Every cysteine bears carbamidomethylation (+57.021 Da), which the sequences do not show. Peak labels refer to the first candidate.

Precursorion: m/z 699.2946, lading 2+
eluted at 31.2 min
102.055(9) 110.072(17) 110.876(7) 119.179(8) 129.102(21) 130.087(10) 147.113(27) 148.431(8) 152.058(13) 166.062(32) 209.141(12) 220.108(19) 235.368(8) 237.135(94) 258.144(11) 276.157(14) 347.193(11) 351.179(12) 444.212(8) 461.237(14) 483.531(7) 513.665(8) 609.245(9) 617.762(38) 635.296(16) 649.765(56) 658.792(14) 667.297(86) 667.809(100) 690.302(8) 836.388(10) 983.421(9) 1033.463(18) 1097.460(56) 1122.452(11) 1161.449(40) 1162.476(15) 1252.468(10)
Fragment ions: y1 (147.113), y2 (276.157), y3 (347.193), y4 (461.237), y9 (1161.449), y10^2 (649.765), b2 (237.135), b3 (351.179), b9 (1122.452), y1-H2O (129.102), y1-NH3 (130.087), y2-H2O (258.144), y4-NH3 (444.212), y8-CH4SO (983.421), y9-CH4SO (1097.460), y10-CH4SO^2 (617.762), a2 (209.141), parent-CH4SO^2 (667.297), imm(E) (102.055), imm(H) (110.072)
ID: VHNM(+15.99)M(+15.99)YENAEK [99%]
Chemical formula: C57H88N16O21S2
Precursor error: -0.4 ppm
Explained intensity: 64%
Bond coverage: 7 of 10
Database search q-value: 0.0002
Neutral mass: 1396.575 Da
Residues whose order the peaks leave open: M4-E7

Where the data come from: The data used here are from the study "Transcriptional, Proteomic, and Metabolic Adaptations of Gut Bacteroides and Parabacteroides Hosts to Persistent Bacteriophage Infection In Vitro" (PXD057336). The proteins underwent trypsin digestion. MS/MS on Orbitrap Exploris 480, fragmentation by HCD.